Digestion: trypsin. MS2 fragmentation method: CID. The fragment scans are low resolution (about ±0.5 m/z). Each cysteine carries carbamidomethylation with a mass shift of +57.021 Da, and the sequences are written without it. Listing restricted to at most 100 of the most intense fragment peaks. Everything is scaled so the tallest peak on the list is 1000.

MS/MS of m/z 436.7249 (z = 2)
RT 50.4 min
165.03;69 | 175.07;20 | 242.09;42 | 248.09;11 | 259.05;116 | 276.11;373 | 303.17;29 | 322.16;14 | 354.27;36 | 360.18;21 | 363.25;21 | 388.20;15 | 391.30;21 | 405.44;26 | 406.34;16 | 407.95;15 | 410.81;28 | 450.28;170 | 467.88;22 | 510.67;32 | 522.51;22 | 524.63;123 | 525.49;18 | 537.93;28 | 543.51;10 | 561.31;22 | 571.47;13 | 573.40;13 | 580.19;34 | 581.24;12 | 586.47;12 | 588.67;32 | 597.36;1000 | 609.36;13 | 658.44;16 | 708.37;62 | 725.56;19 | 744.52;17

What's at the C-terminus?
Residue: arginine (R).

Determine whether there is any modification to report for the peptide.
Modifications to report: none.

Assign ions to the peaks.
y5: 597.36
b3: 363.25
b2-NH3 or y2-NH3: 259.05
y2 or b2: 276.11

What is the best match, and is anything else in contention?
QFSPHTR
Probability: 85%

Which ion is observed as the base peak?
mz=597.36; ion=y5; description=the last 5 residues (SPHTR), charge 1+

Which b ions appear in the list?
b3.

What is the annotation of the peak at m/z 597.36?
At m/z 597.36: y5, corresponding to the last 5 residues (SPHTR), charge 1+.